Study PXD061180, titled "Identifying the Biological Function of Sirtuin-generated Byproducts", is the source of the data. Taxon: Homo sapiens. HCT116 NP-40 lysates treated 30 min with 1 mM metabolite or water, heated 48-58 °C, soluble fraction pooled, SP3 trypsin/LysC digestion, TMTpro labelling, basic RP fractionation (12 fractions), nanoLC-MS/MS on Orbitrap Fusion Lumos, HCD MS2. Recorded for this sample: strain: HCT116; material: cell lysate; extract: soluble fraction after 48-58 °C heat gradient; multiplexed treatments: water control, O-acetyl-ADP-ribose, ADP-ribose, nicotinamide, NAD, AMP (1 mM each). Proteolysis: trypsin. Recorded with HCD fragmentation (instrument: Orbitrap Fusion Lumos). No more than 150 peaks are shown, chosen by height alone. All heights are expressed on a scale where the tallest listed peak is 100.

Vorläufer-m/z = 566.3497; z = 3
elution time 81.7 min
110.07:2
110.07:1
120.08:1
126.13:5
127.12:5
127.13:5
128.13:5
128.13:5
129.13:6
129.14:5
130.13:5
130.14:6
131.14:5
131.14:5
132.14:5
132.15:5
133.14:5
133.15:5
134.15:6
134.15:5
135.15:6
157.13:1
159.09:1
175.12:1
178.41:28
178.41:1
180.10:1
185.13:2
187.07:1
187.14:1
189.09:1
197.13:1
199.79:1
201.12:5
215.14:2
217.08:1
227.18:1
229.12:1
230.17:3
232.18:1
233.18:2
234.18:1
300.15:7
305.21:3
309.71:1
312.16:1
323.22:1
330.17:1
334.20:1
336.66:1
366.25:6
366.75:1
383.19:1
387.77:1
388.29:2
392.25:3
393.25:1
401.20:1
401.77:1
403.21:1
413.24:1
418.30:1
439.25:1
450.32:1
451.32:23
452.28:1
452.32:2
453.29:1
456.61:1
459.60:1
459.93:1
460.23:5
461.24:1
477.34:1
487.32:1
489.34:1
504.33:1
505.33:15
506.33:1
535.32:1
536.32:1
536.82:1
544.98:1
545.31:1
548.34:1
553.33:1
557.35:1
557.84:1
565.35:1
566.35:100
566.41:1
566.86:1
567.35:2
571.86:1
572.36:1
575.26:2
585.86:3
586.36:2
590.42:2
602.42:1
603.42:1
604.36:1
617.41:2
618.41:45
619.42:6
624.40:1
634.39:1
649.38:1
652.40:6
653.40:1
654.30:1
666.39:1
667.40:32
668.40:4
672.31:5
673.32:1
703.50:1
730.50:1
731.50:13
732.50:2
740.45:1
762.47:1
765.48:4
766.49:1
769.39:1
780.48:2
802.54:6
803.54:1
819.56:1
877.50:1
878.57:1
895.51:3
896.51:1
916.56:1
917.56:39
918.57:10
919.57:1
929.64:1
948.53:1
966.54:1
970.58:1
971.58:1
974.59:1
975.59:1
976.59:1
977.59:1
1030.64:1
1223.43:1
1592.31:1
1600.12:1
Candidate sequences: {"(tmtpro)-SLLLADITDK(tmtpro)": 0.99}
Modified residues: a TMTpro tag on the N-terminus and a TMTpro tag on K10
Formula: C64[13C]14H135N13[15N]4O23
Monoisotopic mass: 1696.0268 Da
Error: +0.3 ppm
Share of listed intensity explained: 79%
Bonds covered: 8 of 9
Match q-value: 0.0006
Protein: Guanine deaminase (GDA, Q9Y2T3)
Protein positions: 150-159
Organism: Homo sapiens
Specificity: one end was not made by the enzyme
Annotated peaks: 126.13 reporter | 127.12 reporter | 127.13 reporter | 128.13 reporter | 128.13 reporter | 129.13 reporter | 129.14 reporter | 130.13 reporter | 130.14 reporter | 131.14 reporter | 131.14 reporter | 132.14 reporter | 132.15 reporter | 133.14 reporter | 133.15 reporter | 134.15 reporter | 134.15 reporter | 135.15 reporter | 157.13 LA-CO internal | 185.13 LA internal | 187.07 AD internal | 187.14 IT-CO internal | 189.09 TD-CO internal | 197.13 IT-H2O internal | 201.12 DI-CO internal | 215.14 IT internal | 217.08 TD internal | 227.18 LL internal | 229.12 DI internal | 300.15 LAD internal | 305.21 tag ion | 312.16 DIT-H2O internal | 330.17 DIT internal | 334.20 y3^2 | 392.25 b1 | 393.25 b1+i | 401.20 ADIT internal | 413.24 LLAD internal | 439.25 y5-H2O^2 | 451.32 y1 | 452.32 y1+i | 477.34 a2 | 487.32 b2-H2O | 505.33 b2 | 506.33 b2+i | 548.34 y2-H2O | 566.35 prec^3 | 590.42 a3 | 618.41 b3 | 619.42 b3+i | 649.38 y3-H2O | 667.40 y3 | 668.40 y3+i | 703.50 a4 | 731.50 b4 | 732.50 b4+i | 762.47 y4-H2O | 780.48 y4 | 802.54 b5 | 803.54 b5+i | 877.50 y5-H2O | 895.51 y5 | 896.51 y5+i | 917.56 b6 | 918.57 b6+i | 919.57 b6+2i | 948.53 y6-H2O | 966.54 y6 | 1030.64 b7